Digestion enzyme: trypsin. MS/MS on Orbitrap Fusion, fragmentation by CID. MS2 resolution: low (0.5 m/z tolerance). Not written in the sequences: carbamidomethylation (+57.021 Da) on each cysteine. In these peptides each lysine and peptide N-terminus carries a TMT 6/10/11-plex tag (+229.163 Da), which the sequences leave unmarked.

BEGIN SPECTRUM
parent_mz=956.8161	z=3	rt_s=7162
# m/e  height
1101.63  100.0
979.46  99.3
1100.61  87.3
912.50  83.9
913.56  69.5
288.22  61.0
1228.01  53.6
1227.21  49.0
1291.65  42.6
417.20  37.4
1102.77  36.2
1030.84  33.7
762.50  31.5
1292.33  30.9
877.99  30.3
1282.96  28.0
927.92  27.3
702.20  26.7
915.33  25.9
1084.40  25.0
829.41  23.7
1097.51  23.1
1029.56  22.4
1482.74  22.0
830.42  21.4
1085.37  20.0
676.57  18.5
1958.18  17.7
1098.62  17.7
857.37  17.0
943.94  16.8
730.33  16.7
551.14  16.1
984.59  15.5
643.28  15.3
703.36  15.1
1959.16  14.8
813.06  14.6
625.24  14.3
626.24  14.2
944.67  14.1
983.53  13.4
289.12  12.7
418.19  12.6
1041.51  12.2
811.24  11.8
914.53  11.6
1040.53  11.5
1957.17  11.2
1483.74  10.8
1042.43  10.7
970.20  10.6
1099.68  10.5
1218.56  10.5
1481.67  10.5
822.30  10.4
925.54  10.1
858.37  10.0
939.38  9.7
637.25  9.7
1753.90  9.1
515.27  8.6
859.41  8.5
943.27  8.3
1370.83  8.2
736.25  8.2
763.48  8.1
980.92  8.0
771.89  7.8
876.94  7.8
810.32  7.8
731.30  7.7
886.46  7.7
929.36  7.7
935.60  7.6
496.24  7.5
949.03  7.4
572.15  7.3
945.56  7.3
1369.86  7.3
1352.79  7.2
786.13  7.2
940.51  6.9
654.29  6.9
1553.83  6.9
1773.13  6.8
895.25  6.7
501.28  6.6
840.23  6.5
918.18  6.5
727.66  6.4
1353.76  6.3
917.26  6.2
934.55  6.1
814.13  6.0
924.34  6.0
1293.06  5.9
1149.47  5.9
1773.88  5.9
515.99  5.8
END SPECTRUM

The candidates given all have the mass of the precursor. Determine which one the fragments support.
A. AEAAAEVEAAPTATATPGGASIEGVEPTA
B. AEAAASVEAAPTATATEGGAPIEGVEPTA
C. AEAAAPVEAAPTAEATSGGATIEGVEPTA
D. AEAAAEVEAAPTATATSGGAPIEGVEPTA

Answer: B
Count of matched b and y ions: 8 for A, 17 for B, 8 for C and 12 for D.

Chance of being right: 99%
Fragment assignments: 288.22 is y3, 417.20 is y4, 418.19 is y4 isotope, 501.28 is b3, 515.27 is b9^2, 643.28 is b5, 702.20 is y7, 703.36 is y7 isotope, 730.33 is b6, 731.30 is b6 isotope, 736.25 is b14^2, 762.50 is b15-18^2, 771.89 is b15^2, 813.06 is b16-18^2, 822.30 is b16^2, 829.41 is b7, 886.46 is b17^2, 912.50 is y9, 915.33 is b18^2, 934.55 is b19-18^2, 943.94 is b19^2, 970.20 is b20-18^2, 979.46 is b20^2, 983.53 is y10, 1029.56 is b9, 1040.53 is y11, 1084.40 is b22^2, 1097.51 is y12, 1098.62 is y12 isotope, 1100.61 is b10, 1369.86 is b13, 1481.67 is y16-18, 1753.90 is b17-18